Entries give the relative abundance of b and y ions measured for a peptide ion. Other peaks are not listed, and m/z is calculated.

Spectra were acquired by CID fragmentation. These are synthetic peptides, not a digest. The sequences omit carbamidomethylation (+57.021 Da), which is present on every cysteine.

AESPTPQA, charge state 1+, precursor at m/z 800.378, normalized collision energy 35
288.119	1	b(3)+
315.166	86	y(3)+
416.214	4	y(4)+
486.219	8	b(5)+
513.267	100	y(5)+
583.272	2	b(6)+
600.299	56	y(6)+
711.331	26	b(7)+
729.341	2	y(7)+

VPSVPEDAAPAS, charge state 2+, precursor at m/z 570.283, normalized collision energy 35
274.140	50	y(3)+
284.160	1	b(3)+
345.177	8	y(4)+
383.229	11	b(4)+
416.214	1	y(5)+
480.282	2	b(5)+
531.241	2	y(6)+
609.324	1	b(6)+
724.351	3	b(7)+
757.336	19	y(8)+
795.388	10	b(8)+
866.425	100	b(9)+
1034.515	5	b(11)+

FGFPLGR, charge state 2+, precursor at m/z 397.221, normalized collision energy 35
205.097	13	b(2)+
221.642	4	y(4)++
232.140	2	y(2)+
295.176	30	y(5)++
323.687	2	y(6)++
345.224	3	y(3)+
352.166	42	b(3)+
442.277	100	y(4)+
589.346	16	y(5)+
646.367	9	y(6)+